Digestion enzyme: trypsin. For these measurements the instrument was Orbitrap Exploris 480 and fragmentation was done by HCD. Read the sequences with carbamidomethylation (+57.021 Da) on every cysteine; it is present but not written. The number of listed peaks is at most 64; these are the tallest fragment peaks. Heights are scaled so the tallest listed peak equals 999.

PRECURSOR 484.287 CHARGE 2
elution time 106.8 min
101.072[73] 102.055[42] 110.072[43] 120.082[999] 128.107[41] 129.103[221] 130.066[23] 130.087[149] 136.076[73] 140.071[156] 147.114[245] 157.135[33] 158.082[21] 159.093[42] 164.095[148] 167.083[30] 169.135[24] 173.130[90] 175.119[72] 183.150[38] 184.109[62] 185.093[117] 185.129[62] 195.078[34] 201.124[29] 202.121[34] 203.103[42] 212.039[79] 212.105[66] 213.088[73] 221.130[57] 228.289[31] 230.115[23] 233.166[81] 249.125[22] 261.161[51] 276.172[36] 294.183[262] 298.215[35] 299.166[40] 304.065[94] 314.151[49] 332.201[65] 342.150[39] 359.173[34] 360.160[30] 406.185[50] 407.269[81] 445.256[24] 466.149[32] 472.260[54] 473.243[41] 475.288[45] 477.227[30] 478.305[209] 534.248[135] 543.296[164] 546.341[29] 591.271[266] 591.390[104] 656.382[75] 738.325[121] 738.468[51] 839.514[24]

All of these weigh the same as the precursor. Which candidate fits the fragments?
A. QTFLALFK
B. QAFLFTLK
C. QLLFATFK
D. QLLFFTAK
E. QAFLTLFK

It's A: QTFLALFK. Count the b and y ions that match: 8 for A, 2 for B, 3 for C, 2 for D and 4 for E.

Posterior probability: 0.99
Peak annotations:
ion	m/z
a1	101.072
imm(F)	120.082
y1-H2O	129.103
y1-NH3	130.087
y1	147.114
internal-LA-CO	157.135
internal-LA	185.129
a2	202.121
b2-H2O	212.105
b2-NH3	213.088
internal-TF-CO	221.130
b2	230.115
internal-FL-CO	233.166
internal-TF	249.125
internal-FL	261.161
y2-H2O	276.172
y2	294.183
internal-LAL	298.215
internal-FLA	332.201
b3-H2O	359.173
b3-NH3	360.160
y3	407.269
b4-H2O	472.260
b4-NH3	473.243
y4	478.305
b5-H2O	543.296
y5	591.390
b6-H2O	656.382
y6	738.468
y7	839.514